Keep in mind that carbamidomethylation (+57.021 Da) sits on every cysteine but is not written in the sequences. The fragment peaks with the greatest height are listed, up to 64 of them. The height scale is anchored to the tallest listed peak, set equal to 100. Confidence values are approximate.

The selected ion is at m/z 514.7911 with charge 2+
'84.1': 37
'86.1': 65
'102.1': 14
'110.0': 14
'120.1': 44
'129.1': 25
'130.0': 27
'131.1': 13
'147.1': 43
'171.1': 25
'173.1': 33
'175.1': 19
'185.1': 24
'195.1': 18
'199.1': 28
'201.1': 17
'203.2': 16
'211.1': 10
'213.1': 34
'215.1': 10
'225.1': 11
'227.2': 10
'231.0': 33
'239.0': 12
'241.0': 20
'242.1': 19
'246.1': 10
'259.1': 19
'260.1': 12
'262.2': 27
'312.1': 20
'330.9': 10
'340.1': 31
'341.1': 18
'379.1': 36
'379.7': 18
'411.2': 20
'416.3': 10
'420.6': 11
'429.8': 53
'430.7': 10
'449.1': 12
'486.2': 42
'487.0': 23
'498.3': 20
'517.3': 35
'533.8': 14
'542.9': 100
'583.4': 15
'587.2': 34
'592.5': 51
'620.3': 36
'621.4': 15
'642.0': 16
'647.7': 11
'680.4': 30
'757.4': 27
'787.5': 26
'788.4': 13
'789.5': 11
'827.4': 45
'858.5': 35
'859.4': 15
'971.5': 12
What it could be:
#1 QLSTLTTHK 50%
Precursor neutral mass: 1027.568 Da
Labelled peaks: [(86.1, "imm L/I"), (110.0, "imm H"), (129.1, "y1-H2O"), (130.0, "y1-NH3"), (147.1, "y1"), (225.1, "b2-NH3"), (312.1, "b3-NH3"), (486.2, "y4"), (787.5, "y7"), (788.4, "y7+i")]

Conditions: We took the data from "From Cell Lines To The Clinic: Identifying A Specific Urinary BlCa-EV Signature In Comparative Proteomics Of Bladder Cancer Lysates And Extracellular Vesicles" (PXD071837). Taxonomy: Homo sapiens. The peptides result from digestion with trypsin. Spectra were recorded on Orbitrap Eclipse using HCD fragmentation. Expect fragment mass errors of up to 0.5 m/z.